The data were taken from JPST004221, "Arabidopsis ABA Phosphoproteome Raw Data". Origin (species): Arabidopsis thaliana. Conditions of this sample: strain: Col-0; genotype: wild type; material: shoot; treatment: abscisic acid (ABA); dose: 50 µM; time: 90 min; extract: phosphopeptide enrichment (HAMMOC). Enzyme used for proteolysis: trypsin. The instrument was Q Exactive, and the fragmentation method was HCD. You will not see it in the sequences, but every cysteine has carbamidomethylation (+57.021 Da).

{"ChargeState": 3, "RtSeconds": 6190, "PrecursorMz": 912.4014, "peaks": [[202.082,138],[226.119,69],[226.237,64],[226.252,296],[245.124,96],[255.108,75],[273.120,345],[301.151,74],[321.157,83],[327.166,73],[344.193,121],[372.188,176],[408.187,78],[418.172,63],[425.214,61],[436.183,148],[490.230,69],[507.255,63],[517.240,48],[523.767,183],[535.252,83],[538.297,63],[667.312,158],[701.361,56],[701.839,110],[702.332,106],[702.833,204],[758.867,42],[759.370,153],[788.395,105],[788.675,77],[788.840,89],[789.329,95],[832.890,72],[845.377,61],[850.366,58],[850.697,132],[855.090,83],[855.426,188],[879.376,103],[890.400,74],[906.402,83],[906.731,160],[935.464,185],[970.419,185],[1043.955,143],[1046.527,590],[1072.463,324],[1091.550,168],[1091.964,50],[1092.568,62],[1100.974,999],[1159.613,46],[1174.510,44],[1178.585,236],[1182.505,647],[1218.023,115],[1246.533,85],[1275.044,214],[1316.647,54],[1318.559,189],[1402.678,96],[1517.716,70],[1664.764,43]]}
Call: VSGGAYGGFCDFDSHSGVFSYLSYR (99%)
Elemental formula: C123H167N31O39S | Calculated mass: 2734.1758 Da | Precursor mass error: +2.4 ppm | Matched intensity: 66% | Bond coverage: 20 of 24 | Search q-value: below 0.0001 | Residues whose order the peaks leave open: S14-H15, G17-V18, S23-R25
Marked peaks: internal SGG (202.082), b3-H2O (226.119), internal SGGA (273.120), b4 (301.151), y2-NH3 (321.157), a5 (344.193), b5 (372.188), y3-NH3 (408.187), y3 (425.214), a6 (507.255), b6-H2O (517.240), b6 (535.252), y4 (538.297), y5 (701.361), y12(2+) (701.839), y6 (788.395), y14(2+) (832.890), y23(3+) (850.366), y23(3+) isotope (850.697), y24(3+) (879.376), y15(2+) (890.400), precursor-H2O(3+) (906.402), precursor-NH3(3+) (906.731), y7 (935.464), y16(2+) (970.419), y17(2+) (1043.955), y18(2+) (1072.463), y9 (1091.550), y19-H2O(2+) (1091.964), y19(2+) (1100.974), y10 (1178.585), y20(2+) (1182.505), y21(2+) (1218.023), y22(2+) (1246.533), y23(2+) (1275.044), y24(2+) (1318.559), y12 (1402.678), y13 (1517.716), y14 (1664.764)